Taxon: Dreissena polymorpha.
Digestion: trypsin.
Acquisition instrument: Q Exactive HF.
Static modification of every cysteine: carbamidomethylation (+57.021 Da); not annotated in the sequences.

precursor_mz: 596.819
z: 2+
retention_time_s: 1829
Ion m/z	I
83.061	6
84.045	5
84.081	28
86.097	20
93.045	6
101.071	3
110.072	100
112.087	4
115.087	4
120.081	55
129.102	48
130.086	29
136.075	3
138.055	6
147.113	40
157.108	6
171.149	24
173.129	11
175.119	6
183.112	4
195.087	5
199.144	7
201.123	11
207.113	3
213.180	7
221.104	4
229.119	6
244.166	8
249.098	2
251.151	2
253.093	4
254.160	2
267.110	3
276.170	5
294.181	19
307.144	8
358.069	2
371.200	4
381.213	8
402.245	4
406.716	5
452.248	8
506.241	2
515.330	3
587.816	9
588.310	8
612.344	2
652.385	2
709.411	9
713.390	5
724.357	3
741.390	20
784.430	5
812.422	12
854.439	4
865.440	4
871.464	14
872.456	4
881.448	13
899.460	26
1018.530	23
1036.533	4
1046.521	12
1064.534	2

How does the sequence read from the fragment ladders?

With m/z 596.819 and charge 2+, the precursor has a neutral mass of 1191.623 Da.

Take water plus a proton (19.018) as the start and read the y series from the C-terminus:
y1 147.113: +128.095 = K
y2 294.181: +147.068 = F
y3 381.213: +87.032 = S
y4 452.248: +71.035 = A
y? 1036.533: +584.285 = a stretch that the mass alone does not identify
Delta (MH+ - last y): 156.10 = R

b ladder as read from the N-terminus, with a proton (1.007) as the base:
b2 254.160: +253.153 = perhaps P + R (order unknown)
b? 612.344: +358.184 = a stretch that the mass alone does not identify
b? 741.390: +129.046 = E
b? 812.422: +71.032 = A
b? 899.460: +87.038 = S
b? 1046.521: +147.061 = F
What remains between the final b ion and the whole peptide (MH+, less water)? 128.10 = K

b 254.160 plus y 1036.533 differs from the neutral mass plus two protons by 97.05 = P

So far the sequence reads RP[358.184]EASFK, with masses in place of the unread parts.

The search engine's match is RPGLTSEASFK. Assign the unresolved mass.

GLTS accounts for the 358.184 gap (calc. 358.185).
Calculated mass 1191.625 Da; observed 1191.623 Da.

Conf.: 99%
Explained peaks:
  84.045 Imm-E-H2O
  84.081 Imm-K-NH3
  86.097 Imm-L/I
  112.087 Imm-R-NH3
  120.081 Imm-F
  129.102 y1-H2O
  130.086 y1-NH3
  147.113 y1
  254.160 b2
  276.170 y2-H2O
  294.181 y2
  371.200 b7²⁺
  381.213 y3
  406.716 b8²⁺
  452.248 y4
  587.816 p-H2O²⁺
  588.310 p-NH3²⁺
  612.344 b6
  713.390 a7
  724.357 b7-NH3
  741.390 b7
  784.430 a8
  812.422 b8
  865.440 y8-NH3
  871.464 a9
  881.448 b9-H2O
  899.460 b9
  1018.530 y10-H2O
  1036.533 y10
  1046.521 b10